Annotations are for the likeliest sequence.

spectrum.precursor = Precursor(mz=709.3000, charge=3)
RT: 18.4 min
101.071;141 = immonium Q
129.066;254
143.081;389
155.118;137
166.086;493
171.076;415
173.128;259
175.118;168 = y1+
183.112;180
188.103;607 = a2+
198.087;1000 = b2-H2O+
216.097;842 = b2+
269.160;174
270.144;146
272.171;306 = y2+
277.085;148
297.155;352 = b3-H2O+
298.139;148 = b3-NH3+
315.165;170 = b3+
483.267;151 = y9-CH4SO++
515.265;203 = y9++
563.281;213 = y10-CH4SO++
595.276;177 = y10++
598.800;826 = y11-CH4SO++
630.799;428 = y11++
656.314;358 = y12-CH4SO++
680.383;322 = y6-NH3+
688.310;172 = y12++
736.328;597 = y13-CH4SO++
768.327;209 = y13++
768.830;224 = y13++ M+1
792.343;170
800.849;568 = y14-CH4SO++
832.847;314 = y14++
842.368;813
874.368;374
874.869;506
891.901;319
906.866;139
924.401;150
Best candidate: NTVM(ox)EC(cam)DAC(cam)GM(ox)QPARTPR [0.99]
Mods: oxidation on M4, carbamidomethylation on C6, carbamidomethylation on C9 and oxidation on M11
Molecular formula: C81H136N28O31S4
Theoretical neutral mass: 2124.8809 Da
Mass error: -1.3 ppm
Order taken from the database: N1-T2, G10-T16

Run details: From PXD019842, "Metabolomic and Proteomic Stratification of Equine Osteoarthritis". Sample origin: Equus caballus. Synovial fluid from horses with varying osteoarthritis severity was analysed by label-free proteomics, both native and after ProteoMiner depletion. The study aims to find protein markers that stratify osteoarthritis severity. Sample conditions: material: synovial fluid; extract: ProteoMiner depleted. The peptides result from digestion with trypsin. Spectra from Q Exactive.